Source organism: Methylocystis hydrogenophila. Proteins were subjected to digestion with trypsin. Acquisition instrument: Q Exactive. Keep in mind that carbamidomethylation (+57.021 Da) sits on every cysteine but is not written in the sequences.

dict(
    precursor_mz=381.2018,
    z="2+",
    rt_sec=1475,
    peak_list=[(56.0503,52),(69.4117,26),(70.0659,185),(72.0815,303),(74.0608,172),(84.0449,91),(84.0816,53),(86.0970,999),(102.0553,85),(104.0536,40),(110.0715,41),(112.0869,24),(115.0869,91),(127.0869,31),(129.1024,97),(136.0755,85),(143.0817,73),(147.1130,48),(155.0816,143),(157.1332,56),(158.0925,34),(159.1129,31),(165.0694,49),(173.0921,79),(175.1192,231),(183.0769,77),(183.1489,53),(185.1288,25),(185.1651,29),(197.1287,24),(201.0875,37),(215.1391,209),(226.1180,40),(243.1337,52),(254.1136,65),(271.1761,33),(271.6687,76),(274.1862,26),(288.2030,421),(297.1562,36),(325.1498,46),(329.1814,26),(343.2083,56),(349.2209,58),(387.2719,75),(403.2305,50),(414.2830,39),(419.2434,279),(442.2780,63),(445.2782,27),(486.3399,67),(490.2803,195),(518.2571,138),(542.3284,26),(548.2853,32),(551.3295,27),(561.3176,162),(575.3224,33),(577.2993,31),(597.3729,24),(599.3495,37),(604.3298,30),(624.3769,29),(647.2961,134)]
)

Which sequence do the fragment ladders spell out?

For the precursor at m/z 381.2018 in charge state 2+, the neutral mass is 760.389 Da.

y series from the C-terminal end, starting value H2O + H+ (19.018):
y1 175.1192: +156.1014 = R
y2 288.2030: +113.0838 = L/I
y3 419.2434: +131.0404 = M
y4 490.2803: +71.0369 = A
y5 561.3176: +71.0373 = A
Last y ion to MH+: 200.08 = a mass that would fit A + E

The steps fix <200.08>AAMLR, where a mass stands for residues that they leave open. Leu and Ile weigh the same, so both are written L.

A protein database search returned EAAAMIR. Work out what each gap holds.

Gap 200.08 -> EA (200.080)
Total: 760.390 Da calculated, 760.389 Da from the precursor.

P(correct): 98%
What each peak is:
m/z 84.0449: imm(E-H2O)
m/z 86.0970: imm(L/I)
m/z 102.0553: a1+
m/z 104.0536: imm(M)
m/z 112.0869: imm(R-NH3)
m/z 115.0869: internal AA-CO
m/z 143.0817: internal AA
m/z 158.0925: y1-NH3+
m/z 173.0921: a2+
m/z 175.1192: y1+
m/z 183.0769: b2-H2O+
m/z 201.0875: b2+
m/z 254.1136: b3-H2O+
m/z 271.1761: y2-NH3+
m/z 288.2030: y2+
m/z 325.1498: b4-H2O+
m/z 419.2434: y3+
m/z 490.2803: y4+
m/z 561.3176: y5+